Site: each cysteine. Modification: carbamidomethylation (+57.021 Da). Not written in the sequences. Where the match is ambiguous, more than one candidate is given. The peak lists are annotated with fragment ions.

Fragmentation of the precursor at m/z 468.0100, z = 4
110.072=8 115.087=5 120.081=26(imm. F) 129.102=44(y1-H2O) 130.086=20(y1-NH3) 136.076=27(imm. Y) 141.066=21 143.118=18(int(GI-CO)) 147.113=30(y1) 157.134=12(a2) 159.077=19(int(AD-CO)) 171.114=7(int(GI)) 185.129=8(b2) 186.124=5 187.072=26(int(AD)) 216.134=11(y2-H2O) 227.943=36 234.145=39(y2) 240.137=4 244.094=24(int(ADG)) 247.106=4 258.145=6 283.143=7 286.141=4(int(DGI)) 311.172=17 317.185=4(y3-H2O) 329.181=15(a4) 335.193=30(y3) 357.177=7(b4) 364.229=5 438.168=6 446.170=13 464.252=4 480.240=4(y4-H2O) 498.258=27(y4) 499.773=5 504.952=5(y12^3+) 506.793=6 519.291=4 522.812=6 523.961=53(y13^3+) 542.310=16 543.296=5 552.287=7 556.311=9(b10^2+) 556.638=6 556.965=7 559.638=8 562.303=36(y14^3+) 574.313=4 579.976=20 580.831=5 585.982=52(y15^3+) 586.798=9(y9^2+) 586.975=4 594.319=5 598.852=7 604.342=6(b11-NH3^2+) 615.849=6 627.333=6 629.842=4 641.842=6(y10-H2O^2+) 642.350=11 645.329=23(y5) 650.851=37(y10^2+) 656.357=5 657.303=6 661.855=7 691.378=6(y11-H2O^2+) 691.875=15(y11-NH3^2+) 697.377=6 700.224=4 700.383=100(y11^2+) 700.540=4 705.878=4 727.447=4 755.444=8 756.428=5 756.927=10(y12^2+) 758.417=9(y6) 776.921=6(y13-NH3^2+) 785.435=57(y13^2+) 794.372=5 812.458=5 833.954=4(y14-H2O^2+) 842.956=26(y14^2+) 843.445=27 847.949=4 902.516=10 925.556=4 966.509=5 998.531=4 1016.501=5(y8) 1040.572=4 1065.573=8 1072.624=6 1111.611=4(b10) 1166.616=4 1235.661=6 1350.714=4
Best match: IADGIVKREEIFYTSK, probability 0.99
PTMs: none; Elemental formula: C85H137N21O26; Calculated mass: 1868.0044 Da; Precursor error: +3.5 ppm; Intensity explained: 67%; Bond coverage: 14 of 15; Protein match: Aldo-keto reductase family 1 member C1 homolog isoform X1 (LOC101719086, A0AAX6PTS7); Taxon: Heterocephalus glaber; Neutral mass: 1868.011 Da; Order not fixed by the main ion series: none

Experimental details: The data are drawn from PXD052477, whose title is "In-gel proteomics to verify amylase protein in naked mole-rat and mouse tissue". Organisms in this study: Mus musculus and Heterocephalus glaber. Conditions of this sample: extract: in-gel tryptic digest. The protease here was trypsin. Instrument: Orbitrap Exploris 480 (fragmentation by HCD).